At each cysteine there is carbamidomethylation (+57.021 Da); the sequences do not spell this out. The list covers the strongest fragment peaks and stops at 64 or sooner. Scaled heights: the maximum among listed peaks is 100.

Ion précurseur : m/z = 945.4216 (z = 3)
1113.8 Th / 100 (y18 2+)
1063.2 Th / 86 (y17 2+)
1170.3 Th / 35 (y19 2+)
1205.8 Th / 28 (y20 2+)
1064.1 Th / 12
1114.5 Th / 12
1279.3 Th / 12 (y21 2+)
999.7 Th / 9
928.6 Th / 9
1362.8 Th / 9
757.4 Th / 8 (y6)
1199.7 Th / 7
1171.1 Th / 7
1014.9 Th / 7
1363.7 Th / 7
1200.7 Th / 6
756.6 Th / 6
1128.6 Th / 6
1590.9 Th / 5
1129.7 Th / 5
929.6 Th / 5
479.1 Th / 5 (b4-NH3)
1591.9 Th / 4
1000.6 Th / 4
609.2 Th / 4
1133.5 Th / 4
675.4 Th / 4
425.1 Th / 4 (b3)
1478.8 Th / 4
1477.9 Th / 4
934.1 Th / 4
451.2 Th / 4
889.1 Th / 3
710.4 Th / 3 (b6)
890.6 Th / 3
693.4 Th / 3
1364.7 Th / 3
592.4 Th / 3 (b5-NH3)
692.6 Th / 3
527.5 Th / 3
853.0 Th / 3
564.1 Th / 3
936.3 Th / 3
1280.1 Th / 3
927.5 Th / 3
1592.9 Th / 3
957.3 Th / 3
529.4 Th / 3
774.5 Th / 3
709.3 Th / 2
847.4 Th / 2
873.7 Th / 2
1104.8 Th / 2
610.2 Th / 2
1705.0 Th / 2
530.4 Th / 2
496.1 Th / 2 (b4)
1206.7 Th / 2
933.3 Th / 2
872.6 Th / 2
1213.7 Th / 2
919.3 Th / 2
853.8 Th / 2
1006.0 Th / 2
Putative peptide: YNFAITPDWNDYDTFVDMKEHGR 90%
Modified residues: none
Formula: C128H176N32O40S
Monoisotopic mass: 2833.2442 Da
Error: -0.4 ppm
Share of listed intensity explained: 56%
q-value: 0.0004
Source protein: Probable quinol oxidase subunit 1 (qoxB, Q99V37)
Position in protein: 547-569
Protein's organism: Staphylococcus aureus
Precursor neutral mass: 2833.243 Da
Order taken from the database: Y1-N2, P7-D17, M18-R23

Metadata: Organism: Staphylococcus aureus subsp. aureus str. Newman. Experimental condition: strain: Newman; material: cells; medium: chemically defined medium without methionine; treatment: methionine addition after methionine deprivation; dose: 10 mM methionine; time: 240 min after methionine addition; method: Orbitrap Elite, label-free. Protease used: trypsin. Fragmented by CID. Expect fragment mass errors of up to 0.5 m/z.